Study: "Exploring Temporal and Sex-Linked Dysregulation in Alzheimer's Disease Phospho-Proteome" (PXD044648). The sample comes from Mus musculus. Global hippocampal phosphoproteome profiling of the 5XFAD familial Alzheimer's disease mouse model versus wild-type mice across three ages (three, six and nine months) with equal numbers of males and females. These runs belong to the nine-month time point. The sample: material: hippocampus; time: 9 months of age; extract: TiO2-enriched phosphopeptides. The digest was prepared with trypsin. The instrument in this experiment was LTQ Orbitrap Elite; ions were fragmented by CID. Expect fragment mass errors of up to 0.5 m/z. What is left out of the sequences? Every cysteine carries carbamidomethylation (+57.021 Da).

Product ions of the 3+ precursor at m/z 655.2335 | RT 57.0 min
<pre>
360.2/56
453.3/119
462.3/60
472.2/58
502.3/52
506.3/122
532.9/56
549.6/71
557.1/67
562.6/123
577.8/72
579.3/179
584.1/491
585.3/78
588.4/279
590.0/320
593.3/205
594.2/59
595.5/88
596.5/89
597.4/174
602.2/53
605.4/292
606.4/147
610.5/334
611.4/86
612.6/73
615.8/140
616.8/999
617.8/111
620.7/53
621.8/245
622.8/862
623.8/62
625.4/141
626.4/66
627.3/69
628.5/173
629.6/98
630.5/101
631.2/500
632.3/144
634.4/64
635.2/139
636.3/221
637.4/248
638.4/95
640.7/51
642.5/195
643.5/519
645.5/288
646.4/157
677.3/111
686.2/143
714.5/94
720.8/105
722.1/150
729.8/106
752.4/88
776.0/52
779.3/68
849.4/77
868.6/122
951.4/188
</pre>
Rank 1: THS(ph)TS(ph)SS(ph)IGSGESPFSR (confidence 0.10) or T(ph)HS(ph)TSSS(ph)IGSGESPFSR (confidence 0.10) or T(ph)HSTS(ph)SS(ph)IGSGESPFSR (confidence 0.10) or THS(ph)T(ph)SSS(ph)IGSGESPFSR (confidence 0.05)
Localization is not certain.
Measured neutral mass: 1962.679 Da
Marked peaks (first sequence):
<pre>
360.2/56 [none]
453.3/119 [none]
462.3/60 [y9++]
472.2/58 [b8-H3PO4++]
502.3/52 [none]
506.3/122 [y4+]
532.9/56 [none]
549.6/71 [b9++]
557.1/67 [none]
562.6/123 [none]
577.8/72 [none]
579.3/179 [none]
584.1/491 [b10-H2O++]
585.3/78 [none]
588.4/279 [none]
590.0/320 [none]
593.3/205 [y5+ or b10++]
594.2/59 [none]
595.5/88 [none]
596.5/89 [none]
597.4/174 [none]
602.2/53 [y11++]
605.4/292 [none]
606.4/147 [none]
610.5/334 [none]
611.4/86 [none]
612.6/73 [none]
615.8/140 [none]
616.8/999 [none]
617.8/111 [none]
620.7/53 [none]
621.8/245 [b11++ or y16+++]
622.8/862 [parent-H3PO4+++]
623.8/62 [none]
625.4/141 [none]
626.4/66 [none]
627.3/69 [none]
628.5/173 [none]
629.6/98 [none]
630.5/101 [none]
631.2/500 [none]
632.3/144 [none]
634.4/64 [none]
635.2/139 [none]
636.3/221 [none]
637.4/248 [none]
638.4/95 [none]
640.7/51 [none]
642.5/195 [none]
643.5/519 [none]
645.5/288 [none]
646.4/157 [none]
677.3/111 [b12-H2O++]
686.2/143 [b12++]
714.5/94 [none]
720.8/105 [none]
722.1/150 [none]
729.8/106 [none]
752.4/88 [none]
776.0/52 [none]
779.3/68 [y7+]
849.4/77 [none]
868.6/122 [none]
951.4/188 [none]
</pre>